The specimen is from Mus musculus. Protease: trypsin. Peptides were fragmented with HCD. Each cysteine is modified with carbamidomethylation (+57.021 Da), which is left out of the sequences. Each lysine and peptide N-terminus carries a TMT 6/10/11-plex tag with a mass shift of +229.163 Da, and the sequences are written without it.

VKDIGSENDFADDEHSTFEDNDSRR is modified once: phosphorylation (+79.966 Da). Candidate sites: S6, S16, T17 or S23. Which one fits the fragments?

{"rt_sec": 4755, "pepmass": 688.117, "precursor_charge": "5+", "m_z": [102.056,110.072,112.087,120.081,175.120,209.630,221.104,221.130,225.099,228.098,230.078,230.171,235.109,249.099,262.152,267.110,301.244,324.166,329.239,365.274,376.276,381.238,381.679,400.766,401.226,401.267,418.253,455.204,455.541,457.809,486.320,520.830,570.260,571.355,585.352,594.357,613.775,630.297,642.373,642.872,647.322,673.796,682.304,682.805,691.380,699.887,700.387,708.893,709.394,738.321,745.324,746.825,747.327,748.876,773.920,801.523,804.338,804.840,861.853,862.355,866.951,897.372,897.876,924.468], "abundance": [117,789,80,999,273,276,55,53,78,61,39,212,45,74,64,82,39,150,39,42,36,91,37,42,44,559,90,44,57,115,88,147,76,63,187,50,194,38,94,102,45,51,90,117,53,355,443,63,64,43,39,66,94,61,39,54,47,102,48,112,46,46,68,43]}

Supporting ion data: y10(2+) at 613.775, y11(2+) at 682.304 and y12(2+) at 746.825. Fit: S6, not S16. Ion evidence (y9(2+) at 570.260, y10(2+) at 613.775 and y11(2+) at 682.304) fits S6, not T17. The modification must be on S6, not on S23, to fit y3(2+) at 209.630, y5(2+) at 324.166 and y10(2+) at 613.775. The residue carrying it is S6: VKDIGS(ph)ENDFADDEHSTFEDNDSRR.

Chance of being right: 0.99
Peak assignments: y1 at 175.120 | y3 at 418.253 | y3(2+) at 209.630 | y5 at 647.322 | y5(2+) at 324.166 | y6(2+) at 381.679 | y9(2+) at 570.260 | y10(2+) at 613.775 | y11(2+) at 682.304 | y11(3+) at 455.204 | y12(2+) at 746.825 | y13(2+) at 804.338 | y14(2+) at 861.853 | y15(2+) at 897.372 | b1 at 329.239 | b3 at 801.523 | b3(2+) at 401.267 | b4(2+) at 457.809 | b5(2+) at 486.320 | b9(2+) at 748.876 | y3-NH3 at 401.226 | y5-NH3 at 630.297 | y6-NH3 at 745.324 | y11-NH3(2+) at 673.796 | b6-H3PO4(2+) at 520.830 | b7-H3PO4(2+) at 585.352 | b8-H3PO4(2+) at 642.373 | b9-H3PO4(2+) at 699.887 | a1 at 301.244 | internal-HS at 225.099 | internal-ND at 230.078 | internal-EH-H2O at 249.099 | internal-EH at 267.110 | imm. E at 102.056 | imm. H at 110.072 | imm. R-NH3 at 112.087 | imm. F at 120.081 | cleaved tag at 230.171 | y11(3+) 13C at 455.541 | b8-H3PO4(2+) 13C at 642.872 | y11(2+) 13C at 682.805 | b9-H3PO4(2+) 13C at 700.387 | y12(2+) 13C at 747.327 | y15(2+) 13C at 897.876